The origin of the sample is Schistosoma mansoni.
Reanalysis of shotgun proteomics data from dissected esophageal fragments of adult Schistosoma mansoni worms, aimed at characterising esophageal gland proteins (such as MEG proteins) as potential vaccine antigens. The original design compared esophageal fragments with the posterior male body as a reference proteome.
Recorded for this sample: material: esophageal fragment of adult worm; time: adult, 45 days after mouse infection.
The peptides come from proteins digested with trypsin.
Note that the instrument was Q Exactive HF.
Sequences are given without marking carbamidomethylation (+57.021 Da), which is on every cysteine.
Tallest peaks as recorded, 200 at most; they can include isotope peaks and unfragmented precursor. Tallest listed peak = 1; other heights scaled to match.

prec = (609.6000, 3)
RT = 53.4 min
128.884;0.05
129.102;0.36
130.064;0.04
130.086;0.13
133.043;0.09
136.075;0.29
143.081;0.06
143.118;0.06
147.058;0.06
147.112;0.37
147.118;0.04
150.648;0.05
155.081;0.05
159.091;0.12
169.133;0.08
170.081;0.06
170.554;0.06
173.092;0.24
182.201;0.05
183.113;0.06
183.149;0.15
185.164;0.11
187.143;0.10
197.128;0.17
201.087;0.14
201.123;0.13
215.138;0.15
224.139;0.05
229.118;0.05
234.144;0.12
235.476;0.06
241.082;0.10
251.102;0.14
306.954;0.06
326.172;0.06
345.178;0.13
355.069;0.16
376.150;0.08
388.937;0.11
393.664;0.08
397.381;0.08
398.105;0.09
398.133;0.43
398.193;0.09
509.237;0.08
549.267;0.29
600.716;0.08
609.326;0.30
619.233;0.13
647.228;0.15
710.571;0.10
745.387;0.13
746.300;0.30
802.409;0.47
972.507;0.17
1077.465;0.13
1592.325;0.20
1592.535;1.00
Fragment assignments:
129.102	y1-18
130.086	y1-17
133.043	Imm-C(cam)
136.075	Imm-Y
147.112	y1
159.091	Imm-W
173.092	a2
201.087	b2
234.144	y2
345.178	y3-18
549.267	y4
619.233	b6-18
745.387	y6
802.409	y7
1077.465	y9
First choice: AEDYGTIDCGPVWESK (highly likely)
Error: -2.6 ppm; Neutral mass: 1825.778 Da; Residues the ladder does not order: A1-E2, D3-I7, D8-C9, P11-V12, W13-E14